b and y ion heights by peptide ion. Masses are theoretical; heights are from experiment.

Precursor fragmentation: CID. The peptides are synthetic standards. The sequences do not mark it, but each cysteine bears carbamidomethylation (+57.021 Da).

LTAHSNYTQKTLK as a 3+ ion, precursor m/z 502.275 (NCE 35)
645.844 = 100% y11++
696.367 = 49% y12++
541.796 = 19% y9++
610.325 = 19% y10++
617.398 = 9% y5
215.139 = 8% b2
489.340 = 8% y4
679.857 = 7% b12++
718.446 = 7% y6
623.315 = 6% b11++
361.245 = 4% y3
423.235 = 4% b4
359.727 = 3% y6++
441.258 = 3% y7++
444.714 = 3% b8++
572.791 = 3% b10++
624.310 = 3% b6
787.373 = 3% b7
1082.584 = 3% y9
1016.480 = 2% b9
147.113 = 1% y1
260.197 = 1% y2
394.190 = 1% b7++
888.421 = 1% b8

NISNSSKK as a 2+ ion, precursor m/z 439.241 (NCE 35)
650.347 = 100% y6
228.134 = 14% b2
382.219 = 10% y7++
563.315 = 6% y5
315.166 = 2% b3
325.677 = 2% y6++
429.209 = 2% b4
449.272 = 2% y4
731.368 = 2% b7
147.113 = 1% y1
763.431 = 1% y7

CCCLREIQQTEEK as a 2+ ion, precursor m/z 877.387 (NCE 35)
992.411 = 100% b7
1120.470 = 93% b8
1478.619 = 78% b11
1349.576 = 66% b10
762.363 = 63% y6
1248.528 = 56% b9
506.246 = 41% y4
1607.661 = 34% b12
750.284 = 32% b5
634.304 = 29% y5
481.099 = 24% b3
1004.490 = 24% y8
797.372 = 20% y12++
440.167 = 17% b6++
580.799 = 15% y9++
624.768 = 15% b9++
675.292 = 15% b10++
717.356 = 15% y11++
405.198 = 12% y3
637.341 = 12% y10++
276.155 = 10% y2
804.334 = 10% b12++
321.069 = 7% b2
381.685 = 7% y6++
502.748 = 7% y8++
594.183 = 7% b4
739.813 = 5% b11++
879.327 = 5% b6
1160.591 = 5% y9
496.709 = 2% b7++